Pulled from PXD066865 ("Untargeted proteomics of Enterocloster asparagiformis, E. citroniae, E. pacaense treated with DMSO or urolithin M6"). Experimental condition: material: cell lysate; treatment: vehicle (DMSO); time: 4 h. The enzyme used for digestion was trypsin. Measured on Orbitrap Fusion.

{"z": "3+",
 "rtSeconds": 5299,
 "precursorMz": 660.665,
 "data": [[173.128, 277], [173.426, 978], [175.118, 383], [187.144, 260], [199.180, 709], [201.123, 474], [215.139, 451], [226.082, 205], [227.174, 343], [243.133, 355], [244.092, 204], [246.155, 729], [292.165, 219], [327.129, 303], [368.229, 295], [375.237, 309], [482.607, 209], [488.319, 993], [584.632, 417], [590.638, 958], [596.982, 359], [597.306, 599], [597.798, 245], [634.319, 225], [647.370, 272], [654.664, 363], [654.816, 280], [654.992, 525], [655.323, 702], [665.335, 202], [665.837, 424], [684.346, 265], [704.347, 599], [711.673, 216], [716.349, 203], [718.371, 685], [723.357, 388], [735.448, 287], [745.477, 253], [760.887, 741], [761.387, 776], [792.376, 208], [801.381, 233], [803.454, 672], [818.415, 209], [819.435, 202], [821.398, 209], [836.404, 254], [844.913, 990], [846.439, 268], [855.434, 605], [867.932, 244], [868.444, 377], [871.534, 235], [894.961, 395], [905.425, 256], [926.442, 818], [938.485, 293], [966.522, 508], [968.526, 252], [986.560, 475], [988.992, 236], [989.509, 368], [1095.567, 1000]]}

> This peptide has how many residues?
17 residues long.

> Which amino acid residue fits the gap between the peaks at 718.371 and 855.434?
Gap 137.063: histidine (H), residue mass 137.059.

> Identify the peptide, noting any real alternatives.
KYSGVDFSQIHTLEEAR
Assignment confidence: high, 99%

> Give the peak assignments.
844.913 is y(15)^2+; 926.442 is y(16)^2+; 246.155 is y(2); 655.323 is precursor-17^3+ isotope; 718.371 is y(6); 855.434 is y(7); 654.992 is precursor-17^3+; 665.837 is y(11)^2+; 723.357 is y(12)^2+; 175.118 is y(1); 654.664 is precursor-18^3+; 836.404 is y(15)-17^2+; 968.526 is y(8); 867.932 is b(15)^2+; 292.165 is b(2)